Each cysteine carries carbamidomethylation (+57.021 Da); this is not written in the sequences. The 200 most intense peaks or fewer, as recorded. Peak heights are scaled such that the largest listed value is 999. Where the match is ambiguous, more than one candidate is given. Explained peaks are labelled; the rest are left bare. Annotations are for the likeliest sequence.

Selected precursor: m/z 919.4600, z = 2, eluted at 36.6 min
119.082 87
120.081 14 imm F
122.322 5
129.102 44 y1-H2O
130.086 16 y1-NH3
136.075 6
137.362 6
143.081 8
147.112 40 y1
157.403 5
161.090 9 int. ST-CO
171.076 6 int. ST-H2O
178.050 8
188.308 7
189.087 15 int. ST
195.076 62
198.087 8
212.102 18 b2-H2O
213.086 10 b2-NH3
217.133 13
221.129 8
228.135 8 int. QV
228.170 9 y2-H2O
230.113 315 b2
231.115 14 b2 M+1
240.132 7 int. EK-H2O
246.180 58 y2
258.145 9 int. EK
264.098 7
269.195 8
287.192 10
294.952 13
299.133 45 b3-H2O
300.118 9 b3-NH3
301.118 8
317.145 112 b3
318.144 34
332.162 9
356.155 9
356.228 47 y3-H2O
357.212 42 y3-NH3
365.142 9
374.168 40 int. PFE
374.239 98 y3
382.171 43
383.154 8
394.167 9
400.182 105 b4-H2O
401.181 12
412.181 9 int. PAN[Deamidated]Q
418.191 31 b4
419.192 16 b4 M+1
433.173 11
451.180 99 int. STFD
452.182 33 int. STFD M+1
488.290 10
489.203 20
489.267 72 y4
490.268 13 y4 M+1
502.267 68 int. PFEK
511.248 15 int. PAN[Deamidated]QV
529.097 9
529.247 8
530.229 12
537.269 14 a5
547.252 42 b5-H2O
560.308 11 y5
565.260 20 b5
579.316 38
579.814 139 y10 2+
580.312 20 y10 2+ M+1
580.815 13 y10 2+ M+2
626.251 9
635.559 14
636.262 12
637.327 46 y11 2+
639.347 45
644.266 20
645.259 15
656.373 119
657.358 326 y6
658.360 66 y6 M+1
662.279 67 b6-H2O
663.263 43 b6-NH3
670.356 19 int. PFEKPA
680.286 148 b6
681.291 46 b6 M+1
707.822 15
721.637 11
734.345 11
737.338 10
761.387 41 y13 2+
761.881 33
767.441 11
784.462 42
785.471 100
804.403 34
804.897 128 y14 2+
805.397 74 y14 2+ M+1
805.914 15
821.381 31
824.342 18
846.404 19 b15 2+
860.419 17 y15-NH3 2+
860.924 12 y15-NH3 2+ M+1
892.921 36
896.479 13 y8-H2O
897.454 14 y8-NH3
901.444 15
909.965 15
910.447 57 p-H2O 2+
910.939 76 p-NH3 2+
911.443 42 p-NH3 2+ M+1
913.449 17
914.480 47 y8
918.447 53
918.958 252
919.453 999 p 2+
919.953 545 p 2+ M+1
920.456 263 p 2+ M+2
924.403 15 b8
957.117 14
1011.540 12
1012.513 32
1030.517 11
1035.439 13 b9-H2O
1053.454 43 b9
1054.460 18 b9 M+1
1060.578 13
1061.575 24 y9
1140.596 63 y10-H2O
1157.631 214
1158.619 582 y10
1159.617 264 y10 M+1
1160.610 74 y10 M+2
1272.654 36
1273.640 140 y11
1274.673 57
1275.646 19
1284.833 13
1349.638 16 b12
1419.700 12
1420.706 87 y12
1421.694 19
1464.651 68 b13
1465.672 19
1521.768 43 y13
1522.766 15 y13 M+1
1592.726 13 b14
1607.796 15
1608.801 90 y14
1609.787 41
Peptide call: TQSTFDPFEKPAN[Deamidated]QVK
Conf.: 0.90
PTMs: deamidation on N13 | Formula: C82H124N20O28 | Explained intensity: 76% | Source protein: Cyclin-dependent kinase 14 (CDK14, O94921) | Protein's organism: Homo sapiens | Precursor neutral mass: 1836.905 Da | Order not fixed by the main ion series: T1-Q2

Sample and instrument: Organism: Homo sapiens. The protease here was trypsin. Peptides were fragmented with HCD.